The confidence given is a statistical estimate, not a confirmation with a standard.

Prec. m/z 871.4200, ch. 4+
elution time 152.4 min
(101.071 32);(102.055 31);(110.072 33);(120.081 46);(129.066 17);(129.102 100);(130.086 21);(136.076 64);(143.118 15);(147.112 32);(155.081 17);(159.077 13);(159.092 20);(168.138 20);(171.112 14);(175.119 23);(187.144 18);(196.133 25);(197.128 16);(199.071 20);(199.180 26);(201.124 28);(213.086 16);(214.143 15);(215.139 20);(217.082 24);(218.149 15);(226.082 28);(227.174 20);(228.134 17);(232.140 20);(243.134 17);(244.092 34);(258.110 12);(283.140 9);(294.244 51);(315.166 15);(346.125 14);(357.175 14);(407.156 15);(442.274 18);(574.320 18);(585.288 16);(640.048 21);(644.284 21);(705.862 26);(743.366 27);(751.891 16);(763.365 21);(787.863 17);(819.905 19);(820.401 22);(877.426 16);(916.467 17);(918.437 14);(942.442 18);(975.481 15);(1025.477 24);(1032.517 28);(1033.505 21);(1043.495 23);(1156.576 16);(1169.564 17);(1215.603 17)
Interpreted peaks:
101.071  imm Q
102.055  imm E
110.072  imm H
129.102  y1-H2O
130.086  y1-NH3
147.112  y1
159.092  imm W
201.124  y2-NH3
218.149  y2
244.092  int(N(deam)AG)
315.166  y3-NH3
346.125  int(ESE)
357.175  int(QEV)
574.320  y5
585.288  y10 2+
644.284  b5
705.862  y13 2+
743.366  b6
763.365  y14 2+
819.905  y15 2+
820.401  y15 2+ isotope
877.426  y16 2+
918.437  y17-NH3 2+
942.442  b8
975.481  y8
1025.477  b9-H2O
1032.517  y9
1043.495  b9
1156.576  b10
1169.564  y10
Candidate peptides:
- KEEQEVQATLESEEVDLN(deam)AGLHGNWTLENAK	almost certain, 99%
PTMs: deamidation on N18 | Calculated mass: 3481.6485 Da | Precursor error: +0.7 ppm | Intensity explained: 50% | Bond coverage: 15 of 30 | Protein: ATP-dependent RNA helicase A (DHX9, Q08211) | Position in protein: 152-182 | Taxon: Homo sapiens | Precursor neutral mass: 3481.651 Da | Residues the ladder does not order: K1-E5, Q7-A8, E11-V15, A19-L21, N24-T26, L27-N29

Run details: The sample is from Homo sapiens. Sample conditions: material: peripheral blood mononuclear cells; treatment: untreated control; extract: nuclear proteins; method: Q Exactive LC-MS/MS. Digestion was done with trypsin. Dissociation method: HCD.